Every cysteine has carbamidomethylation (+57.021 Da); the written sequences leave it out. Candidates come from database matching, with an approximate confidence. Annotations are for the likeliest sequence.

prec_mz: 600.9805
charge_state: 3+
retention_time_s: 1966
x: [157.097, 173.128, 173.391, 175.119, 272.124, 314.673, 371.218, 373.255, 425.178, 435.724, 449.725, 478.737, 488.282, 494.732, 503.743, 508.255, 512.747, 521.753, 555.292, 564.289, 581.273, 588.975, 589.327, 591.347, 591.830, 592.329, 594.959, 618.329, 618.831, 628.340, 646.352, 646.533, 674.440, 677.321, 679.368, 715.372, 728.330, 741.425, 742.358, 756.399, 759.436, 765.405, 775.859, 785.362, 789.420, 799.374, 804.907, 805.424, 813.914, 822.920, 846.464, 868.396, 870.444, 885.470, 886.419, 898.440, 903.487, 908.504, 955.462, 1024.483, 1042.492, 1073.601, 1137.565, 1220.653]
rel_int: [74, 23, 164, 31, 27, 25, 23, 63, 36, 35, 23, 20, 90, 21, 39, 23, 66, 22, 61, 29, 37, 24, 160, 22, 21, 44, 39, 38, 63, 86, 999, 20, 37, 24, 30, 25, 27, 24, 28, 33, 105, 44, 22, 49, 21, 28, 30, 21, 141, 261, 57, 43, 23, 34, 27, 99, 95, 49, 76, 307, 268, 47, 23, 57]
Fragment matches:
175.119	y1
373.255	y3
488.282	y4
589.327	y5
646.352	y6
759.436	y7
846.464	y8
903.487	y9
1073.601	y11
1220.653	y12
679.368	y13++
765.405	y15++
822.920	y16++
157.097	b2
272.124	b3
581.273	b6
728.330	b7
785.362	b8
898.440	b9
449.725	b9++
955.462	b10
1042.492	b11
521.753	b11++
813.914	b17++
628.340	y6-H2O
314.673	y6-H2O++
741.425	y7-H2O
371.218	y7-H2O++
885.470	y9-H2O
756.399	y15-H2O++
1024.483	b11-H2O
512.747	b11-H2O++
1137.565	b12-H2O
804.907	b17-H2O++
870.444	a9
425.178	int. DTAH
Call: GVDTAHFGLGSIGTDVVR
How sure: secure, 99%
Calculated monoisotopic mass: 1799.9166 Da; Error: +1.7 ppm; Share of listed intensity explained: 78%; Backbone bonds with an ion: 14 of 17; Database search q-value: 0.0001; Protein: Coenzyme F420:L-glutamate ligase (fbiB, A0A0D8FYH7); Position in protein: 209-226; Organism: Ferrimicrobium acidiphilum; Measured neutral mass: 1799.920 Da; Stretches of unproven order: G1-V2, T4-A5

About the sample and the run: The analysed material came from Ferrimicrobium acidiphilum DSM 19497. Conditions of this sample: run type: fraction series; strain: DSM 19497; material: cells; fraction: basic reverse phase fraction 11. Protease for the digest: trypsin. Setup: Orbitrap Fusion, HCD.